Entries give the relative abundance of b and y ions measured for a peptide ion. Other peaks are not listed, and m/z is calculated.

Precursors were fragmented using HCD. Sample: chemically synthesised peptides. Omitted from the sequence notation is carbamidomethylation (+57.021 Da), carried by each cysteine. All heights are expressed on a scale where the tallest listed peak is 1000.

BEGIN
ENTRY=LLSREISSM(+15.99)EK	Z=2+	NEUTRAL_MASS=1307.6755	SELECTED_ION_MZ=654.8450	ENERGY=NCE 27
147.113 <1000> [y1]
227.175 <348> [b2]
276.155 <436> [y2]
510.223 <233> [y4]
581.792 <278> [b10++]
597.255 <228> [y5]
712.435 <232> [b6]
799.467 <283> [b7]
886.499 <210> [b8]
1033.535 <352> [b9]
1082.515 <277> [y9]
1162.577 <806> [b10]
END

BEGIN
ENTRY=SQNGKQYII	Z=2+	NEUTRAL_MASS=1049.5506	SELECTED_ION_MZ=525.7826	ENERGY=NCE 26
132.102 <272> [y1]
216.098 <313> [b2]
245.186 <164> [y2]
330.141 <47> [b3]
403.693 <202> [b7++]
460.235 <133> [b8++]
643.316 <126> [b6]
721.424 <109> [y6]
806.379 <1000> [b7]
835.467 <347> [y7]
919.463 <385> [b8]
END

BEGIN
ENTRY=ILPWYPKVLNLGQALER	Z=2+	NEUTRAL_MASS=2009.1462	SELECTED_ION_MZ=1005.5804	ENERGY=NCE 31
175.119 <33> [y1]
227.175 <62> [b2]
304.162 <10> [y2]
324.228 <42> [b3]
417.246 <5> [y3]
488.283 <27> [y4]
510.307 <26> [b4]
616.341 <5> [y5]
620.872 <14> [y11++]
669.399 <192> [y12++]
669.403 <192> [b11++]
673.363 <118> [y6]
673.371 <118> [b5]
750.930 <193> [y13++]
786.447 <26> [y7]
843.970 <24> [y14++]
892.496 <1000> [y15++]
900.490 <69> [y8]
949.038 <81> [y16++]
1013.574 <118> [y9]
1112.642 <82> [y10]
1240.737 <34> [y11]
1337.790 <615> [y12]
1337.798 <615> [b11]
1500.853 <78> [y13]
1686.933 <20> [y14]
1783.985 <27> [y15]
END

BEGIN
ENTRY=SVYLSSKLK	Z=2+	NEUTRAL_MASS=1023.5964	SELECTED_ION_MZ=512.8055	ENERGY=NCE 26
147.113 <42> [y1]
187.108 <359> [b2]
260.197 <23> [y2]
338.224 <5> [y6++]
350.171 <248> [b3]
388.292 <14> [y3]
419.755 <593> [y7++]
463.255 <36> [b4]
469.289 <62> [y8++]
475.324 <71> [y4]
550.287 <13> [b5]
562.356 <525> [y5]
675.440 <408> [y6]
765.414 <10> [b7]
838.503 <1000> [y7]
878.498 <37> [b8]
937.572 <4> [y8]
END

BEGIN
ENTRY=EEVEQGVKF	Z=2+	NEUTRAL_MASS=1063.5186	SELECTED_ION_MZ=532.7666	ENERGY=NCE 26
166.086 <403> [y1]
259.092 <395> [b2]
289.668 <17> [y5++]
294.181 <1000> [y2]
354.190 <45> [y6++]
358.161 <71> [b3]
393.250 <66> [y3]
403.724 <248> [y7++]
450.271 <716> [y4]
487.203 <40> [b4]
578.330 <546> [y5]
615.262 <22> [b5]
707.372 <852> [y6]
771.352 <116> [b7]
806.441 <791> [y7]
935.483 <54> [y8]
END

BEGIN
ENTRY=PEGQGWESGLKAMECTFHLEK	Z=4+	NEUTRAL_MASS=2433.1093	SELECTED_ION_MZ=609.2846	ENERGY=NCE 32
147.113 <641> [y1]
227.103 <708> [b2]
276.155 <174> [y2]
284.124 <180> [b3]
337.187 <126> [y5++]
387.711 <126> [y6++]
389.239 <311> [y3]
412.183 <354> [b4]
467.726 <109> [y7++]
469.204 <141> [b5]
526.298 <343> [y4]
550.937 <343> [y14+++]
633.286 <111> [y10++]
655.283 <310> [b6]
673.367 <314> [y5]
697.334 <177> [y11++]
753.876 <157> [y12++]
774.414 <390> [y6]
782.387 <396> [y13++]
784.326 <183> [b7]
825.903 <1000> [y14++]
890.424 <561> [y15++]
934.445 <229> [y7]
983.464 <147> [y16++]
1011.974 <394> [y17++]
1063.488 <205> [y8]
1194.528 <156> [y9]
1265.565 <188> [y10]
END

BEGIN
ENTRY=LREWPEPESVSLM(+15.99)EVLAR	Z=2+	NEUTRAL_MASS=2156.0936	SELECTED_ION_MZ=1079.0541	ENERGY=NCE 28
175.119 <505> [y1]
270.192 <142> [b2]
399.235 <287> [b3]
458.309 <382> [y4]
585.314 <339> [b4]
786.901 <148> [y14++]
811.410 <1000> [b6]
934.503 <156> [y8]
1033.571 <189> [y9]
1037.505 <379> [b8]
1120.603 <413> [y10]
1223.605 <160> [b10]
1346.698 <579> [y12]
1572.794 <216> [y14]
1758.873 <167> [y15]
END

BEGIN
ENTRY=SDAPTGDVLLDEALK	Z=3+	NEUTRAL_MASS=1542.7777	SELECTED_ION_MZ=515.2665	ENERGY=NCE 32
147.113 <111> [y1]
203.066 <221> [b2]
260.197 <95> [y2]
274.103 <69> [b3]
331.234 <94> [y3]
344.697 <58> [y6++]
371.156 <86> [b4]
401.239 <36> [y7++]
450.774 <6> [y8++]
460.277 <186> [y4]
529.225 <10> [b6]
575.304 <657> [y5]
644.252 <76> [b7]
688.388 <1000> [y6]
743.321 <78> [b8]
801.472 <378> [y7]
856.405 <42> [b9]
900.540 <31> [y8]
1072.589 <7> [y10]
END

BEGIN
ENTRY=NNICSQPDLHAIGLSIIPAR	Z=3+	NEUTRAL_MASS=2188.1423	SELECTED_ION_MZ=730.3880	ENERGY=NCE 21
175.119 <25> [y1]
229.093 <441> [b2]
342.177 <333> [b3]
343.209 <65> [y3]
456.293 <81> [y4]
502.208 <84> [b4]
569.377 <73> [y5]
574.351 <22> [y11++]
589.240 <28> [b5]
590.264 <24> [b10++]
625.783 <43> [b11++]
630.893 <98> [y12++]
656.409 <132> [y6]
682.325 <120> [b12++]
710.836 <28> [b13++]
717.298 <61> [b6]
736.933 <460> [y14++]
767.378 <67> [b14++]
769.493 <28> [y7]
800.962 <48> [y15++]
810.894 <55> [b15++]
826.515 <175> [y8]
844.478 <315> [y16++]
924.493 <1000> [y17++]
939.599 <32> [y9]
981.035 <362> [y18++]
END

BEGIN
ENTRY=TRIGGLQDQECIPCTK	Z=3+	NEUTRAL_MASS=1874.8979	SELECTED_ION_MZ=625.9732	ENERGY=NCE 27
147.113 <33> [y1]
248.160 <43> [y2]
253.126 <52> [y4++]
258.156 <46> [b2]
299.687 <23> [b6++]
363.716 <58> [b7++]
371.240 <24> [b3]
389.683 <16> [y6++]
408.191 <56> [y3]
421.230 <79> [b8++]
428.262 <29> [b4]
454.204 <12> [y7++]
485.259 <35> [b9++]
485.283 <59> [b5]
505.244 <1000> [y4]
518.234 <14> [y8++]
549.781 <111> [b10++]
598.367 <273> [b6]
618.328 <129> [y5]
629.796 <62> [b11++]
686.338 <11> [b12++]
726.426 <231> [b7]
778.359 <259> [y6]
841.453 <151> [b8]
907.401 <209> [y7]
969.511 <72> [b9]
1035.460 <42> [y8]
1098.554 <69> [b10]
1150.487 <73> [y9]
1258.584 <42> [b11]
1371.669 <20> [b12]
END